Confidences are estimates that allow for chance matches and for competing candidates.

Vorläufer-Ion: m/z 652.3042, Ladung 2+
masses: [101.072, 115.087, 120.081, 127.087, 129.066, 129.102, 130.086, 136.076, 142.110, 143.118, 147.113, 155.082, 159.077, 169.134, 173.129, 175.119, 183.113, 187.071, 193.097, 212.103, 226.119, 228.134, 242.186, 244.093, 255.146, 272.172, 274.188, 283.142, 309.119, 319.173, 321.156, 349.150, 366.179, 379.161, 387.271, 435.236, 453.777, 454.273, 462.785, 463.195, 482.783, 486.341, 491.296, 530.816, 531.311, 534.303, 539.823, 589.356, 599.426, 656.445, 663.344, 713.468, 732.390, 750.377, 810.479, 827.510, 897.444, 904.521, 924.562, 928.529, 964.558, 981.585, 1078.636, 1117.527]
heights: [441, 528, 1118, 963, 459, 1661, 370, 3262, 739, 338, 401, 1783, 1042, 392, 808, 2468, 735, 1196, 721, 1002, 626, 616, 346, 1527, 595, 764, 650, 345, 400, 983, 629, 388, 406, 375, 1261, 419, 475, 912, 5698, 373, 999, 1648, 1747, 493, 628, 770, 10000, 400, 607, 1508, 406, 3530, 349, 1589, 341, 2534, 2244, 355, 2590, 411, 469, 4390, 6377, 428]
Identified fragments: 175.119 is y1, 272.172 is y2, 435.236 is y3, 534.303 is y4, 663.344 is y5, 750.377 is y6, 897.444 is y7, 1117.527 is y9, 187.071 is b2, 244.093 is b3, 255.146 is y2-NH3, 159.077 is a2, 120.081 is immonium F, 136.076 is immonium Y
Assignment: DAGYFSEVYPR (99%)
PTMs: none
Molecular formula: C60H82N14O19
Calculated monoisotopic mass: 1302.5881 Da
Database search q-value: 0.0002
Neutral mass: 1302.594 Da
Residues the ladder does not order: D1-A2

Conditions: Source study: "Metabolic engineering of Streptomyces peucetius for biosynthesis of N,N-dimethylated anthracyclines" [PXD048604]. Sample organism: Streptomyces peucetius subsp. caesius. Digestion of the proteins employed trypsin. Measured on Q Exactive HF (HCD).